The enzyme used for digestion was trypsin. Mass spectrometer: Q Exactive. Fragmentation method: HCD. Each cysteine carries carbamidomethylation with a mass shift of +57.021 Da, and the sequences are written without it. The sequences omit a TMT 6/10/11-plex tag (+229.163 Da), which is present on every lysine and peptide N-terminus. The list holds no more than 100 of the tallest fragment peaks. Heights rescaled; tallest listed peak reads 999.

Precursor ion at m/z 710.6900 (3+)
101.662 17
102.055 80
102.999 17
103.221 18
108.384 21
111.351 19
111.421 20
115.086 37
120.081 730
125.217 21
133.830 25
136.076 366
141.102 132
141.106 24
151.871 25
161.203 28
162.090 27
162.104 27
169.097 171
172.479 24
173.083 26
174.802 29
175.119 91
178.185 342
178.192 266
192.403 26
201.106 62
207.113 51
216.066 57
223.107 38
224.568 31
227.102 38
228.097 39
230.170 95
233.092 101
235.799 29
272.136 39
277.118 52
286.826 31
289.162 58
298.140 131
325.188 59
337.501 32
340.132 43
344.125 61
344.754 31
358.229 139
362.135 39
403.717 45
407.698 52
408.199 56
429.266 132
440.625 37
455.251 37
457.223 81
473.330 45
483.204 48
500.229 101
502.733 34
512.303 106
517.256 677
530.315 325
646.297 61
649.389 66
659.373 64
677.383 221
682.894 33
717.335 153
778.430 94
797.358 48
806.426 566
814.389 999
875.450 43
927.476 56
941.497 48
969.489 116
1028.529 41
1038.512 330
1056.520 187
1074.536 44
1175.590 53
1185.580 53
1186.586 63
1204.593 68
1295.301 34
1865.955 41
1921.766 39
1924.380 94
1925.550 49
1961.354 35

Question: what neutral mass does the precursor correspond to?
2129.048 Da, i.e. (m/z − 1.00728) × 3.

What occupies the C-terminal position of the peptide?
The residue is arginine (R).

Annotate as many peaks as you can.
y8	814.389
immonium F	120.081
y5	517.256
b5	806.426
immonium Y	136.076
b7-H2O	1038.512
b3	530.315
b4	677.383
b7	1056.520
PA internal	169.097
y7	717.335
b1	358.229
b2	429.266
PA-CO internal	141.102
PAE internal	298.140
b6	969.489
b3-H2O	512.303
y5-NH3	500.229
cleaved tag	230.170
a5	778.430
y1	175.119
immonium E	102.055
a4	649.389
b4-H2O	659.373
b8-H2O isotope	1186.586
y6	646.297
y3	289.162
y9	927.476
b8-H2O	1185.580
FE internal	277.118
y8^2	407.698
y8-NH3	797.358
a6	941.497
y10	1074.536
a7	1028.529
y3-NH3	272.136
EP internal	227.102

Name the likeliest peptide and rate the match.
QATFEYSFIPAEPMGGR - almost certain